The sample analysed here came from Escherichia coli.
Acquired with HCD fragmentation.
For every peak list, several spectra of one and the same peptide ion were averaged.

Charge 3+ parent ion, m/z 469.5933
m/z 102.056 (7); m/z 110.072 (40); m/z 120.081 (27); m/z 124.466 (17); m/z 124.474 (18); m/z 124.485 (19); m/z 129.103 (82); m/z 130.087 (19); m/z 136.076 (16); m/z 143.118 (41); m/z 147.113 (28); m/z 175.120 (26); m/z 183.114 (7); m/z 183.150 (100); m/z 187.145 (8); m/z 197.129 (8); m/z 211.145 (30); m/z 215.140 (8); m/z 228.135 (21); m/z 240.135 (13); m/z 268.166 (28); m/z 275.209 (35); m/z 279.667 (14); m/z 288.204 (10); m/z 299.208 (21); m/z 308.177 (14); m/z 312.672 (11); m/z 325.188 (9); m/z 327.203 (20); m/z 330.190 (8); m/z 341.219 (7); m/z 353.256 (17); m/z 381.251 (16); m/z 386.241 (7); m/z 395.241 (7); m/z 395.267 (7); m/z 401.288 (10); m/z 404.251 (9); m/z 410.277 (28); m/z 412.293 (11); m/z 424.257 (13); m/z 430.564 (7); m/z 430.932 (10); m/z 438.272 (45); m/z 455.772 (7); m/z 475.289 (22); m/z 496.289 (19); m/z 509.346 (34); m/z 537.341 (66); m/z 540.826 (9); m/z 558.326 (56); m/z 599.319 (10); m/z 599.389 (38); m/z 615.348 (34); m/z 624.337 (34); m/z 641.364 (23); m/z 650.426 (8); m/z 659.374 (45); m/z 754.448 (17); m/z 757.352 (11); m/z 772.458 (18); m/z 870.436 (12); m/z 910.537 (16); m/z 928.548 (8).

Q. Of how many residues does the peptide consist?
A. The peptide is 13 residues long.

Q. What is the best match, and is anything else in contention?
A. PLGIGVLTT[Phospho]AEKK
Match probability: 0.98
Runners-up: none

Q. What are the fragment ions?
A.
147.113 → y1 +K
275.209 → y2 +K
404.251 → y3 +E
475.289 → y4 +A
757.352 → y6 +TT[Phospho]
870.436 → y7 +L
211.145 → b2 +PL
268.166 → b3 +G
381.251 → b4 +I
438.272 → b5 +G
537.341 → b6 +V
650.426 → b7 +L
129.103 → y1-H2O
130.087 → y1-NH3
386.241 → y3-H2O
558.326 → y5-H3PO4
279.667 → y5-H3PO4²⁺
659.374 → y6-H3PO4
330.190 → y6-H3PO4²⁺
772.458 → y7-H3PO4
928.548 → y9-H3PO4
183.150 → a2
353.256 → a4
410.277 → a5
509.346 → a6
187.145 → internal LT-CO
197.129 → internal LT-H2O
215.140 → internal LT
228.135 → internal GIG
327.203 → internal GIGV
341.219 → internal LGIG
102.056 → immonium E

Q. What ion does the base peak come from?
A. The m/z 183.150 peak is a2, meaning the first 2 residues (PL), charge 1+, minus CO.

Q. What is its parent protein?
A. Selenide, water dikinase (selD, P16456), residues 179 to 191.

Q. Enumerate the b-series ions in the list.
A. b2, b3, b4, b5, b6 and b7.

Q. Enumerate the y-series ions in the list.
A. y1, y2, y3, y4, y6 and y7.